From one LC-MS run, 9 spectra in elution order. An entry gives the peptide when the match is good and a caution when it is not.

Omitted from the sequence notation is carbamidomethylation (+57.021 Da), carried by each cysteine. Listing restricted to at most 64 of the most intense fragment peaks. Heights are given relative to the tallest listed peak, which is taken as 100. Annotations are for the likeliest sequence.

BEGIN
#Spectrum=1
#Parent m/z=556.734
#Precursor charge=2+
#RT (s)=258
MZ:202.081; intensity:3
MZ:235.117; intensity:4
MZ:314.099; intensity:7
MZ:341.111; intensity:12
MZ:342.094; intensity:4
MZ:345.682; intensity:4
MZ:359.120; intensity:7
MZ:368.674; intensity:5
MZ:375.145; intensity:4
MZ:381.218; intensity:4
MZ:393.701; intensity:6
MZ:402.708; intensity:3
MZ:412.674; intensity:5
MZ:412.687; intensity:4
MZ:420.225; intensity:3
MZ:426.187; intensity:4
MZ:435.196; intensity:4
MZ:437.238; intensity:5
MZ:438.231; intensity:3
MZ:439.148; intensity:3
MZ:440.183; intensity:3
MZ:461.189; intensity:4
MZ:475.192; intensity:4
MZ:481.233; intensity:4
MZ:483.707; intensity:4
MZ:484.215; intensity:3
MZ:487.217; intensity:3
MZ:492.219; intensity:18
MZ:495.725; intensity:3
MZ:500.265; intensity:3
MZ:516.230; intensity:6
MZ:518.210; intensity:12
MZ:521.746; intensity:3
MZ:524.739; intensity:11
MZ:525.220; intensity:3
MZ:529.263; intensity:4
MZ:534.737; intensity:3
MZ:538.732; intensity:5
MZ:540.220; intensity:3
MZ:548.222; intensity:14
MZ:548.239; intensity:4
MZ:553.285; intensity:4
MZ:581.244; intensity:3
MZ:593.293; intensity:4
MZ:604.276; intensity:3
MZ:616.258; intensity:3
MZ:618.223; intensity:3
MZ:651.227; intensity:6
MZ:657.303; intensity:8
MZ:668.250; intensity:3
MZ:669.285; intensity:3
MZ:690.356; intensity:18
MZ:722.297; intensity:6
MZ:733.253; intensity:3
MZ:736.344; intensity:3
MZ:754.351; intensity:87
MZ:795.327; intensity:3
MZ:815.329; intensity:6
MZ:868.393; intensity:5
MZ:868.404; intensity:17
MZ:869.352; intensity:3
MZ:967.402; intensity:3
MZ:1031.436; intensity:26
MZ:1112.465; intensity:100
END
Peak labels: no assignments
Best match: no peptide assigned

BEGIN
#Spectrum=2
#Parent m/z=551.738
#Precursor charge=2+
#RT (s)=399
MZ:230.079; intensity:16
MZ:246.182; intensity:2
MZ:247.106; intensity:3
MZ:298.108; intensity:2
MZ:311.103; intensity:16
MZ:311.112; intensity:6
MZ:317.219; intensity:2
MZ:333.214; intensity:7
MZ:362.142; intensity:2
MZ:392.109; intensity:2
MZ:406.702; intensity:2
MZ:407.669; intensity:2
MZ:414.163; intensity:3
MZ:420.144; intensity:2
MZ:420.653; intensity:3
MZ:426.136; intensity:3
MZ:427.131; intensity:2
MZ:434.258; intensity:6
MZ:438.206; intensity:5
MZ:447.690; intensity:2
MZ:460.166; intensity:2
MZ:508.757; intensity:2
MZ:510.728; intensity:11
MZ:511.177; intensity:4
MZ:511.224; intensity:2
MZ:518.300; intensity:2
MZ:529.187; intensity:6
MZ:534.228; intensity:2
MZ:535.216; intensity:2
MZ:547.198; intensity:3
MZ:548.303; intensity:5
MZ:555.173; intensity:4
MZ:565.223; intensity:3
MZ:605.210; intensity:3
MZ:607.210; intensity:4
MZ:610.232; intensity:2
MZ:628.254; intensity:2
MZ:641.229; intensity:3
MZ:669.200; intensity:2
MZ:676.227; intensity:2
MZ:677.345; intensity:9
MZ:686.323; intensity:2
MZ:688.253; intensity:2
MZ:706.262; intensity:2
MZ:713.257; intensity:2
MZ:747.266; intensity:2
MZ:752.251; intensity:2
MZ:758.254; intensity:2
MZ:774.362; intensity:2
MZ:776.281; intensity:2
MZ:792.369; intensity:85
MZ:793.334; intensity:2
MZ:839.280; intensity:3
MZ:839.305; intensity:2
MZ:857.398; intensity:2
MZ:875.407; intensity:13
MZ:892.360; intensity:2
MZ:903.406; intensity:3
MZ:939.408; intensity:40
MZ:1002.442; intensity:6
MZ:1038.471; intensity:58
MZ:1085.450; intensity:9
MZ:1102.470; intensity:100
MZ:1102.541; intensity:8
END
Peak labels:
mz,ion
246.182,y2 +VK
333.214,y3 +S
434.258,y4 +T
548.303,y5 +N
677.345,y6 +E
792.369,y7 +D
939.408,y8 +M[Oxidation]
311.103,b2 +YM[Oxidation]
426.136,b3 +D
555.173,b4 +E
774.362,y7-H2O
875.407,y8-CH4SO
247.106,b2-CH4SO
706.262,b6-CH4SO
752.251,b6-H2O
839.280,b7-H2O
1102.470,p
392.109,int M[Oxidation]DE
460.166,int DENT
Best match: YM[Oxidation]DENTSVK
ID confidence: 99%
Other possibilities: none close
Mods: oxidation on M2
Intensity explained: 60%
Bond coverage: 7 of 8
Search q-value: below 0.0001
From protein: Alpha-1,2-mannosyltransferase MNN2 (MNN2, P38069)
Protein positions: 30-38
Taxon: Saccharomyces cerevisiae

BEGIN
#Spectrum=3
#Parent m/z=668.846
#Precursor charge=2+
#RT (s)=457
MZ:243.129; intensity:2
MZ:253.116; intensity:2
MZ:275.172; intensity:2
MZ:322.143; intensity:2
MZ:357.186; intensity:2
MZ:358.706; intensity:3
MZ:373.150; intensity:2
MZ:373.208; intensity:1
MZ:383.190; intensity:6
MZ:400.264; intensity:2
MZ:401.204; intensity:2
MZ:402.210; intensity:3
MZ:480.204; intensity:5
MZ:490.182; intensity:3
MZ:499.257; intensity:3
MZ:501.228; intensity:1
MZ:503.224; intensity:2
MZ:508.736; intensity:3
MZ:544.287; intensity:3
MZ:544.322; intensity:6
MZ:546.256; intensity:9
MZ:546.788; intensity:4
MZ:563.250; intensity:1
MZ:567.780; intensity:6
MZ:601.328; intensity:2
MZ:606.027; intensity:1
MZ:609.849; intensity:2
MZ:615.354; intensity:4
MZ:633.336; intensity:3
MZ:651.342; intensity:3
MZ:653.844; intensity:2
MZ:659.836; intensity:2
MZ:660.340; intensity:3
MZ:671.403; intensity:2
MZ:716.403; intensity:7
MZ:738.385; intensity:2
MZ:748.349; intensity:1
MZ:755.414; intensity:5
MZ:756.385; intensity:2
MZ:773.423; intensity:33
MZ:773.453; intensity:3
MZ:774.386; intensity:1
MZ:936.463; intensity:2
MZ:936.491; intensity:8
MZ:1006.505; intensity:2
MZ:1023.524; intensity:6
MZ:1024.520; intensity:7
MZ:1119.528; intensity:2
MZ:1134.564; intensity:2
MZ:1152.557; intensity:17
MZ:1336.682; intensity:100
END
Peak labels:
mz,ion
400.264,y3 +KPR
544.322,y5 +SG
615.354,y6 +A
716.403,y7 +T
358.706,y7 2+
773.423,y8 +G
936.491,y9 +Y
1023.524,y10 +S
1152.557,y11 +E
633.336,y12 2+ +I
401.204,b4
755.414,y8-H2O
756.385,y8-NH3
1006.505,y10-NH3
1134.564,y11-H2O
567.780,y11-H2O 2+
383.190,b4-H2O
546.256,b5-H2O
373.208,a4
659.836,p-H2O 2+
660.340,p-NH3 2+
1336.682,p
1024.520,y10 M+1
Best match: AIESYGTASGKPR
ID confidence: 99%
Other possibilities: none close
Mods: none
Intensity explained: 80%
Bond coverage: 9 of 12
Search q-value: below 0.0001
From protein: Peptidyl-prolyl cis-trans isomerase C, mitochondrial (CPR3, P25719)
Protein positions: 159-171
Taxon: Saccharomyces cerevisiae

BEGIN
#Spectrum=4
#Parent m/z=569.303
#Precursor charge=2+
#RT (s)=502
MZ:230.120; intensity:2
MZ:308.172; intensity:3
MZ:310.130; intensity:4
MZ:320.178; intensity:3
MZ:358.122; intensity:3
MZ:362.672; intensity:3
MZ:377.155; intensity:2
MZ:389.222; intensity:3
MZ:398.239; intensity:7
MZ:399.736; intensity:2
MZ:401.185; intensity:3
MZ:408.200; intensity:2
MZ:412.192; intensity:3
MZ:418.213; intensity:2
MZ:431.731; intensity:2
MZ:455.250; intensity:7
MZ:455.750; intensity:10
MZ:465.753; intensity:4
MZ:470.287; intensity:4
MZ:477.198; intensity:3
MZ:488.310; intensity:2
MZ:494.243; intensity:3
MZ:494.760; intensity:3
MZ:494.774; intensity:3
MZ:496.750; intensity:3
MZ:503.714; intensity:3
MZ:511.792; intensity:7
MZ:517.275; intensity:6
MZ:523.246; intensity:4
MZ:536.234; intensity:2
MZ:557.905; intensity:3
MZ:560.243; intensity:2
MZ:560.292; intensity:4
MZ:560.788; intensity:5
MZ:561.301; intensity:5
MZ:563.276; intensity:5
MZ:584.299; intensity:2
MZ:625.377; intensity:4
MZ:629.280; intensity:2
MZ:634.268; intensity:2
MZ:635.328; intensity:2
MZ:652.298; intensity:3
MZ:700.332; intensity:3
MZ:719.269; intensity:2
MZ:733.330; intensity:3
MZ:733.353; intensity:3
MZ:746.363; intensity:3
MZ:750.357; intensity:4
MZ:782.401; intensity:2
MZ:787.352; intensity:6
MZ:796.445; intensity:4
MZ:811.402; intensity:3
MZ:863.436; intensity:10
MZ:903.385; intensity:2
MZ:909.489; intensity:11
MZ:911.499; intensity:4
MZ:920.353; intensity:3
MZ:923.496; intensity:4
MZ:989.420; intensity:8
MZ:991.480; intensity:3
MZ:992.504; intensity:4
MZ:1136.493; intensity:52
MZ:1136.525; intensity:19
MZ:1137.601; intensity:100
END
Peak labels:
mz,ion
909.489,y8
455.250,y8 2+
511.792,y9 2+ +L
750.357,b7
863.436,b8 +I
634.268,b6-NH3
733.330,b7-NH3
560.292,p-H2O 2+
560.788,p-NH3 2+
1137.601,p
Best match: DLNGNHVIQK
ID confidence: 90%
Other possibilities: none close
Mods: none
Intensity explained: 38%
Bond coverage: 4 of 9
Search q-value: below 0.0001

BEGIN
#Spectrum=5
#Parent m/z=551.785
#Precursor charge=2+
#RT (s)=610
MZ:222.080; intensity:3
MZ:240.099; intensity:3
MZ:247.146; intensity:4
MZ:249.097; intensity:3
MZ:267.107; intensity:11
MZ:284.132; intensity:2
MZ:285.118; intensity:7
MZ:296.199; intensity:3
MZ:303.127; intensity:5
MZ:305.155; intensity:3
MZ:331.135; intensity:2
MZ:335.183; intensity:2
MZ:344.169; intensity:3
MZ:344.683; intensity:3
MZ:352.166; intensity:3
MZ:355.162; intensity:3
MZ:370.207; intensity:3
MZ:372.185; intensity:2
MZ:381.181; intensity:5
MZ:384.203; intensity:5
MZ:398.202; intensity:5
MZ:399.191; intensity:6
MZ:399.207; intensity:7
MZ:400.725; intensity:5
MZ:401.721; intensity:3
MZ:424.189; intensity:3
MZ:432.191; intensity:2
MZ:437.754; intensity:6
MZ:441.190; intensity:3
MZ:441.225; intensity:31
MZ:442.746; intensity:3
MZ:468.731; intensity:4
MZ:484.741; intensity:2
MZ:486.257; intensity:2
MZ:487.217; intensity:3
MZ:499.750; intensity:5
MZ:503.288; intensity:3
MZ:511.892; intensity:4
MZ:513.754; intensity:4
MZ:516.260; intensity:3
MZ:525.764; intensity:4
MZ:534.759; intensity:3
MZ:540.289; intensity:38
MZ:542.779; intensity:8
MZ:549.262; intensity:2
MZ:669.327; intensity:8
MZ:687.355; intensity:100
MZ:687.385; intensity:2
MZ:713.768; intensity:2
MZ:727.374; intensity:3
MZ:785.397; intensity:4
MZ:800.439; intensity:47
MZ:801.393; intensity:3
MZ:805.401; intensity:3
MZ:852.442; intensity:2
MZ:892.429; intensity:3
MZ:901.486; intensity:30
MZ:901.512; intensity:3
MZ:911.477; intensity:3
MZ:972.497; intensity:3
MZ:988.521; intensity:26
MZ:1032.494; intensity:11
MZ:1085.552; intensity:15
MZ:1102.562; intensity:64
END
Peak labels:
mz,ion
441.225,y3 +HER
540.289,y4 +V
687.355,y5 +F
800.439,y6 +I
400.725,y6 2+
901.486,y7 +T
988.521,y8 +S
303.127,b3 +NST
424.189,y3-NH3
486.257,y8-NH3 2+
285.118,b3-H2O
398.202,b4-H2O
399.191,b4-NH3
542.779,p-H2O 2+
1102.562,p
249.097,int HE-H2O
267.107,int HE
384.203,int FVH
Best match: NSTIFVHER
ID confidence: 99%
Other possibilities: none close
Mods: none
Intensity explained: 70%
Bond coverage: 6 of 8
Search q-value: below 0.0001

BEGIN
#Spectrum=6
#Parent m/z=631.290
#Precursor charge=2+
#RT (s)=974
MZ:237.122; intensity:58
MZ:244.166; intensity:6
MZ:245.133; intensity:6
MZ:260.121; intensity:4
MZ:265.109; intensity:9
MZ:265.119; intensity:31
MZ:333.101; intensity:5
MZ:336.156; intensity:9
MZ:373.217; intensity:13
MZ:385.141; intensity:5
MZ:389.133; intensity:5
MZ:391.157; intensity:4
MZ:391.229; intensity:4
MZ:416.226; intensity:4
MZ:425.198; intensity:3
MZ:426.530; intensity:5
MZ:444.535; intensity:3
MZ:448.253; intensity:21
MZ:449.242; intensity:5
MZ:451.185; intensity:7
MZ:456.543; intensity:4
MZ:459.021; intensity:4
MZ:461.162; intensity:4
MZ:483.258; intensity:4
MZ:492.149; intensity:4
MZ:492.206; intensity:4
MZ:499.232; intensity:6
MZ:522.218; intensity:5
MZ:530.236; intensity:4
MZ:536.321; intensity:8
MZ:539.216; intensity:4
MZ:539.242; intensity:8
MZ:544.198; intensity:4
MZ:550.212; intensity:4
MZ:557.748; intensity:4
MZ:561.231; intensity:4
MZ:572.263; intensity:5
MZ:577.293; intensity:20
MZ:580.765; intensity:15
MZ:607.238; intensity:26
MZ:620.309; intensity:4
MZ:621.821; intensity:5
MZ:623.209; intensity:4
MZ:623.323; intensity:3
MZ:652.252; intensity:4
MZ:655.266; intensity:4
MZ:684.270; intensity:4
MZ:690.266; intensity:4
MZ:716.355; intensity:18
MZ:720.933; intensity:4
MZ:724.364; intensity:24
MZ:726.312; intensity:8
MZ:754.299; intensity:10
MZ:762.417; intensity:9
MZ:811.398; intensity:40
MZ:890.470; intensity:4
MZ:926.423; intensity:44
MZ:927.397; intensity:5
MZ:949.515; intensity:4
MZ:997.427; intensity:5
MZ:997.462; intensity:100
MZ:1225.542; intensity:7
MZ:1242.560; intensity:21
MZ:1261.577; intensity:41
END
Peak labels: no assignments
Best match: no confident match

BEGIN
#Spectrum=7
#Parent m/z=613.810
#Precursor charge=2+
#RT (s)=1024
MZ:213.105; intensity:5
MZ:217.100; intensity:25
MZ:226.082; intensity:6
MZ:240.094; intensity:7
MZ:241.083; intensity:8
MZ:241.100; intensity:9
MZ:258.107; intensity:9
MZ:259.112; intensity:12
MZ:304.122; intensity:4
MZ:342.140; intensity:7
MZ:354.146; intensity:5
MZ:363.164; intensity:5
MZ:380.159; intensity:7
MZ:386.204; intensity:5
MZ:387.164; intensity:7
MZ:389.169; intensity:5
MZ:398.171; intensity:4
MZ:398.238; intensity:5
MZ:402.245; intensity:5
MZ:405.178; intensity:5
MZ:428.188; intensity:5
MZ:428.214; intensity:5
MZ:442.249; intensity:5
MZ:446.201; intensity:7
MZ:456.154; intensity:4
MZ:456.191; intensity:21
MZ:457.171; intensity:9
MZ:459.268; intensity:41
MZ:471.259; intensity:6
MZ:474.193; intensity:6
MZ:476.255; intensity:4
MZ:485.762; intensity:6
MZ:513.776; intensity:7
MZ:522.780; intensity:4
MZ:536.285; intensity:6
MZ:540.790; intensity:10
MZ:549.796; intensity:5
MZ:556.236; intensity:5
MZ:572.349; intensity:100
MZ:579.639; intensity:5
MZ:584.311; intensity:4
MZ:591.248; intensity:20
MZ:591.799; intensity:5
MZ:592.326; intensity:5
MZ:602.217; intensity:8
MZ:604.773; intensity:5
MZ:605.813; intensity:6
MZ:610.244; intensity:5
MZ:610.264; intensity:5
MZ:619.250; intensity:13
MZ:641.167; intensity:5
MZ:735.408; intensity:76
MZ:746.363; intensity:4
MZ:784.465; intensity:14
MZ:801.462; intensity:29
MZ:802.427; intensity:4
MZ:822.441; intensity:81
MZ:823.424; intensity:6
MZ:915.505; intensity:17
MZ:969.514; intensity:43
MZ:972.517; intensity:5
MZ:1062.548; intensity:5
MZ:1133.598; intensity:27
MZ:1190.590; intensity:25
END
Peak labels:
mz,ion
402.245,y3 +NLR
459.268,y4 +G
572.349,y5 +L
735.408,y6 +Y
822.441,y7 +S
969.514,y8 +F
258.107,b2 +EQ
405.178,b3 +F
476.255,y8-H2O 2+
240.094,b2-H2O
241.083,b2-NH3
387.164,b3-H2O
474.193,b4-H2O
363.164,int QFS
380.159,int FSY-H2O
398.171,int FSY
398.238,int LGNL
Best match: EQFSYLGNLR
ID confidence: 99%
Other possibilities: none close
Mods: none
Intensity explained: 50%
Bond coverage: 6 of 9
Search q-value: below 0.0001
From protein: Nicotinate phosphoribosyltransferase (NPT1, P39683)
Protein positions: 55-64
Taxon: Saccharomyces cerevisiae

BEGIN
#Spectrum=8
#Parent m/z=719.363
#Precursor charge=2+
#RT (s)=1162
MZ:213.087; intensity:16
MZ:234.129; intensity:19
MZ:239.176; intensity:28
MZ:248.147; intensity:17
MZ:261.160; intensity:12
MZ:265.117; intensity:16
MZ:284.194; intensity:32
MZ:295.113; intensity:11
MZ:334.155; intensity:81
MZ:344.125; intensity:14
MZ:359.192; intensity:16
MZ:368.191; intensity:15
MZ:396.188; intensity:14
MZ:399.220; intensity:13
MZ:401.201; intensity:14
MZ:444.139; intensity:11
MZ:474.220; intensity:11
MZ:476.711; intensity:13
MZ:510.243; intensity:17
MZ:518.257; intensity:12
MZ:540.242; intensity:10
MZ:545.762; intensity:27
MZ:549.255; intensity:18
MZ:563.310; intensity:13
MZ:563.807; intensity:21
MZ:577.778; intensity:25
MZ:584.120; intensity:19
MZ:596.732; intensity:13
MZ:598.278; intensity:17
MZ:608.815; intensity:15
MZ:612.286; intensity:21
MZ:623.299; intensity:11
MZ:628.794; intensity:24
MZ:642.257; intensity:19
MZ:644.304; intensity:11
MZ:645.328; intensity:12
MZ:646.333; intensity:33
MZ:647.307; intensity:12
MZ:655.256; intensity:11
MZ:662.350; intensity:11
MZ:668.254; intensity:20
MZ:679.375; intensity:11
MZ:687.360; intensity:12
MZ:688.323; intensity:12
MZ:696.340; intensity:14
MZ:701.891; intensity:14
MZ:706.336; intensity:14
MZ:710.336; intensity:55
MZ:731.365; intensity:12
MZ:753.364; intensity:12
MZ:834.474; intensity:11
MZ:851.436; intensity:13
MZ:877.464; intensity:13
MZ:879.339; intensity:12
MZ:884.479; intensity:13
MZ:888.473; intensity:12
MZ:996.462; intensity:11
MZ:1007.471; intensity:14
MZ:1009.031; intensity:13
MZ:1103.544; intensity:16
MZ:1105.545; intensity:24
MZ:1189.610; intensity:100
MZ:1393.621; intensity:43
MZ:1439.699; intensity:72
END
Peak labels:
mz,ion
359.192,y3 +DPK
646.333,y6 +STV
1007.471,y9 +M[Oxidation]VD
577.778,y10 2+ +F
284.194,b3 +GLI
Best match: GLIFM[Oxidation]VDSTVDPK
ID confidence: 90%
Other possibilities: none close
Mods: oxidation on M5
Intensity explained: 10%
Bond coverage: 4 of 12
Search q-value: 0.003
From protein: Signal recognition particle receptor subunit beta (SRP102, P36057)
Protein positions: 111-123
Taxon: Saccharomyces cerevisiae

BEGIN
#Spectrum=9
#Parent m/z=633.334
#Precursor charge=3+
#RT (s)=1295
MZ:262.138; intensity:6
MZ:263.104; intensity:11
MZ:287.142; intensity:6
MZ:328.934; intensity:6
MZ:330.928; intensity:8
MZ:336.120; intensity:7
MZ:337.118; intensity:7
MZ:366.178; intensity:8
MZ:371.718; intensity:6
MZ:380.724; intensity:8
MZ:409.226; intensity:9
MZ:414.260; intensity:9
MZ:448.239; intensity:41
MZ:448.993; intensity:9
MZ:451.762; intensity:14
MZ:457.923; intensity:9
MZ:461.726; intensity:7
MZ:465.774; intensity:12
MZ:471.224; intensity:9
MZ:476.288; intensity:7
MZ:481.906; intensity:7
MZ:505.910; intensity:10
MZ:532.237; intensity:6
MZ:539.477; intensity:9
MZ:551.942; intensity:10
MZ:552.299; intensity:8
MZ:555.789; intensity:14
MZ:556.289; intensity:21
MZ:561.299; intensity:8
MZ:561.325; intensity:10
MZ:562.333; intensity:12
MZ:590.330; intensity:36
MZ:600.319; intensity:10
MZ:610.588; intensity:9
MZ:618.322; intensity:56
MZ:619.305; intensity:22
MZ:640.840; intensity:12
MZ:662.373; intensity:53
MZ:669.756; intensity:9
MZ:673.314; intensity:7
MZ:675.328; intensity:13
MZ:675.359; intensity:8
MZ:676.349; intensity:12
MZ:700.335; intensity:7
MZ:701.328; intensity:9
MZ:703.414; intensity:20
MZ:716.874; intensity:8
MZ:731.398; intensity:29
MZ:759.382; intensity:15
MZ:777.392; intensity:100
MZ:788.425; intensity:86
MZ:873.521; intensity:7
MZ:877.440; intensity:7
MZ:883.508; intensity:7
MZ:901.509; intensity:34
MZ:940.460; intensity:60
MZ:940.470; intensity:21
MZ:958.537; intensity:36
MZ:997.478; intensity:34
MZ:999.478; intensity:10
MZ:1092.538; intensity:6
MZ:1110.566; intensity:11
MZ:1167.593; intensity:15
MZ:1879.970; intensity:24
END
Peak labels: no assignments
Best match: not identified

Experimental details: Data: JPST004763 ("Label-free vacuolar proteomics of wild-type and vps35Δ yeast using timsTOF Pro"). Source species: Saccharomyces cerevisiae. Vacuoles were isolated from wild-type and vps35 deletion Saccharomyces cerevisiae grown to stationary phase and analysed by label-free proteomics. The aim was to identify retromer cargoes that accumulate in vacuoles when the retromer subunit Vps35 is missing. Isolated vacuoles digested with the iST kit; label-free DDA-PASEF on a timsTOF Pro; searched against UniProt yeast with PEAKS Studio X at 1% FDR. The proteins underwent trypsin digestion. Instrument | timsTOF Pro.